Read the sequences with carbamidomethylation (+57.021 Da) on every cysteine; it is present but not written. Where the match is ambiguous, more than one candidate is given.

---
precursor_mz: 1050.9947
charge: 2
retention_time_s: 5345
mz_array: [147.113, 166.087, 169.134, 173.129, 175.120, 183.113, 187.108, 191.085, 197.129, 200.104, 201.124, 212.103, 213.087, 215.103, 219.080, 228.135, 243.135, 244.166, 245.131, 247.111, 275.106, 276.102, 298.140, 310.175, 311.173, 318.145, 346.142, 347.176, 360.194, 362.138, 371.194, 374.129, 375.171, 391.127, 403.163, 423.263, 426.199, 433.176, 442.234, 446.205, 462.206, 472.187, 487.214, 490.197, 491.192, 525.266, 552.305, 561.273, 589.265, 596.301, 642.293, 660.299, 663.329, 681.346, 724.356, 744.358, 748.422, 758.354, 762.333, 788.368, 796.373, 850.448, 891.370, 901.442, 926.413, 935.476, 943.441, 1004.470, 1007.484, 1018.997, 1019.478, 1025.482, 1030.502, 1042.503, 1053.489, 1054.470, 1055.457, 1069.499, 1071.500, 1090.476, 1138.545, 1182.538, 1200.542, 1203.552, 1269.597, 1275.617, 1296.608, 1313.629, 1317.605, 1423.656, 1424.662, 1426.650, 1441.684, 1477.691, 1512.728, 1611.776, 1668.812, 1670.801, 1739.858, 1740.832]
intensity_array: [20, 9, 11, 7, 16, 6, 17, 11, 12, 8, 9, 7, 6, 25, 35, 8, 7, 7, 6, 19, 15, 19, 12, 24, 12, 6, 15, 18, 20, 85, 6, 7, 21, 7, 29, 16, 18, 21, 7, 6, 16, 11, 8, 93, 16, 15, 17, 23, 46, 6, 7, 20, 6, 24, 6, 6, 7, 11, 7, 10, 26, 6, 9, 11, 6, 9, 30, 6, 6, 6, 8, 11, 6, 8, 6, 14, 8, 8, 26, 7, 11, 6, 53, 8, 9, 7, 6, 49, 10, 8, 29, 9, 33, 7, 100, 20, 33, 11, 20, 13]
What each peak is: [(147.113, "y1"), (187.108, "a2"), (191.085, "internal-M(ox)A-CO"), (200.104, "internal-AQ"), (215.103, "b2"), (219.080, "internal-M(ox)A"), (228.135, "internal-AGV"), (243.135, "internal-LE"), (247.111, "internal-VM(ox)"), (276.102, "internal-M(ox)AG"), (298.140, "b3-CH4SO"), (310.175, "y2"), (362.138, "b3"), (371.194, "internal-QLE"), (375.171, "internal-VM(ox)AG"), (423.263, "y3"), (426.199, "b5-CH4SO"), (433.176, "b4"), (462.206, "a5"), (472.187, "b5-H2O"), (490.197, "b5"), (525.266, "b6-CH4SO"), (552.305, "y4"), (561.273, "a6"), (589.265, "b6"), (596.301, "b7-CH4SO"), (642.293, "b7-H2O"), (660.299, "b7"), (663.329, "y5-H2O"), (681.346, "y5"), (788.368, "b8"), (796.373, "y6"), (901.442, "b9"), (926.413, "y7-NH3"), (943.441, "y7"), (1018.997, "prec-CH4SO^2+"), (1053.489, "y8-H2O"), (1054.470, "y8-NH3"), (1071.500, "y8"), (1182.538, "y9-H2O"), (1200.542, "y9"), (1296.608, "y10-NH3"), (1313.629, "y10"), (1424.662, "y11-NH3"), (1441.684, "y11"), (1512.728, "y12"), (1611.776, "y13"), (1668.812, "y14"), (1739.858, "y15")]
Peptide: DVM(ox)AGVAQLEQFDEELYK
Estimated probability: 99%
Elemental formula: C92H141N21O33S
Mass error: +1.3 ppm
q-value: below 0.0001
From protein: serine--tRNA ligase (Esi_0243_0011, D7FT02)
Neutral mass: 2099.975 Da
Residues the ladder does not order: D1-V2

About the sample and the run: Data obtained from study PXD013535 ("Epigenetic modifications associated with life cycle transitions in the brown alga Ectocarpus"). Organism: Ectocarpus siliculosus. Experimental condition: strain: Ec32; material: histones from isolated nuclei; extract: acid-extracted histones, SDS-PAGE gel band, protease digest. Peptides were generated by digestion with trypsin. The instrument in this experiment was Q Exactive HF-X; ions were fragmented by HCD.